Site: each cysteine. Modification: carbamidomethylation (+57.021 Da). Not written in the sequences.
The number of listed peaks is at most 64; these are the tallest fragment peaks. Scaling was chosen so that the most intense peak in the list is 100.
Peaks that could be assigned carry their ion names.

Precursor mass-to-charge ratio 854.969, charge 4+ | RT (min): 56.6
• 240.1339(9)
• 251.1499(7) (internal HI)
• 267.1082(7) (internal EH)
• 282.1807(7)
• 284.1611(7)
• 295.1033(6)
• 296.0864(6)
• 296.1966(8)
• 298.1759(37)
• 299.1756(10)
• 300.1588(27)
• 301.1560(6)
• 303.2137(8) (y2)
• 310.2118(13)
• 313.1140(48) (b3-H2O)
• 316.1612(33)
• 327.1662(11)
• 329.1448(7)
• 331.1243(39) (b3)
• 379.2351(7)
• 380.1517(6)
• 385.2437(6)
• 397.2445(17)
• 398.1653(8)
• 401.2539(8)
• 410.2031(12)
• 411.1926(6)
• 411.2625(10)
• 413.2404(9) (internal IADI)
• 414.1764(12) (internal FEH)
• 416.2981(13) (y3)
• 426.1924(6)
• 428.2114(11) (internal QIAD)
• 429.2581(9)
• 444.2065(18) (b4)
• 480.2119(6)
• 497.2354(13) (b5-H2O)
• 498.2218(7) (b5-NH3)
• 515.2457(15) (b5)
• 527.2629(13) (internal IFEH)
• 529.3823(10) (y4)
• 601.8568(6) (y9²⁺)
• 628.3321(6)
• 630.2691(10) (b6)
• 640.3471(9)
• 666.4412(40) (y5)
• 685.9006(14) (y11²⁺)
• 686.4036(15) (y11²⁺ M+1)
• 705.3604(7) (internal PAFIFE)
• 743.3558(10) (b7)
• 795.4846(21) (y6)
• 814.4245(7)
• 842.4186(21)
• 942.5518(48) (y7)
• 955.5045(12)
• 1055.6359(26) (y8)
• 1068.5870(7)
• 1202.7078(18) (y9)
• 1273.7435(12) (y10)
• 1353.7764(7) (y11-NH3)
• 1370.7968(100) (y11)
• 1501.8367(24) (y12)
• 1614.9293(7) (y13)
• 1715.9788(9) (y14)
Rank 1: DSQIADILSTSGTVVTITIMPAFIFEHIIKR
Probability: 99%
PTMs: none | Molecular formula: C155H254N38O46S | Calculated mass: 3415.8425 Da | Bond coverage: 18 of 30 | From protein: Syntenin-1 (SDCBP, O00560) | Position in protein: 251-281 | Precursor neutral mass: 3415.847 Da | Order not fixed by the main ion series: D1-Q3, L8-I17, K30-R31

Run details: Source species: Homo sapiens. Sample conditions: material: urinary exosomes. Proteins were cut into peptides with trypsin. Method used for fragmentation: HCD.